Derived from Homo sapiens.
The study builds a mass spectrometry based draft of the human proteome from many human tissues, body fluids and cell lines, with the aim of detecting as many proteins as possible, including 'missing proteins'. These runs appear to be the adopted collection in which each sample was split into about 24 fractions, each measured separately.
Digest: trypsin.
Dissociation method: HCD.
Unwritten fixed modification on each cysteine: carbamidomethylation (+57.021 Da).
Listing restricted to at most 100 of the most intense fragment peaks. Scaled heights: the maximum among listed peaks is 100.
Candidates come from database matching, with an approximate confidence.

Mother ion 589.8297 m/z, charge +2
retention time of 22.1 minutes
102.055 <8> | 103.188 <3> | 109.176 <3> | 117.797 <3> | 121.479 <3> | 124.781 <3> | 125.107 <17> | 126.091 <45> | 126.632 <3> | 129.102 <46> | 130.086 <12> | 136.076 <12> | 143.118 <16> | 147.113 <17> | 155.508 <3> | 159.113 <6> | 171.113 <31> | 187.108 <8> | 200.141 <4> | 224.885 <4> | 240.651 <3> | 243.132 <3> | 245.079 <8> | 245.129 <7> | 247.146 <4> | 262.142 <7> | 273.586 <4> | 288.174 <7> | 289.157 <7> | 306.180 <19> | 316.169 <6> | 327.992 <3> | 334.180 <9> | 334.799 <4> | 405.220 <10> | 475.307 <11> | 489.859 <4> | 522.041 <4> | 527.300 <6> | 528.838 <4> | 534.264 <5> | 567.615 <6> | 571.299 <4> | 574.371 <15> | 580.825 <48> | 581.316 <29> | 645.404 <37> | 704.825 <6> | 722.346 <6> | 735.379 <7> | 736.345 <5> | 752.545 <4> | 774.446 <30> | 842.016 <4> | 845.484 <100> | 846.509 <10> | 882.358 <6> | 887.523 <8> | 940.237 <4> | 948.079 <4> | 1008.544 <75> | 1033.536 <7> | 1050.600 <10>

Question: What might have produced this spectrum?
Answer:
1. [Acetyl]-KYAEAVTRAK: 99%

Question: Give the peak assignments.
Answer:
102.055 Imm-E
129.102 y(1)-H2O+
130.086 y(1)-NH3+
136.076 Imm-Y
143.118 a(1)+
147.113 y(1)+
171.113 b(1)+
200.141 y(2)-H2O+
306.180 a(2)+
316.169 b(2)-H2O+
334.180 b(2)+
405.220 b(3)+
475.307 y(4)+
534.264 b(4)+
574.371 y(5)+
580.825 precursor-H2O++
581.316 precursor-NH3++
645.404 y(6)+
774.446 y(7)+
845.484 y(8)+
1008.544 y(9)+

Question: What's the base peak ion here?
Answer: The peak at m/z 845.484 belongs to y(8)+, i.e. the last 8 residues (AEAVTRAK), charge 1+.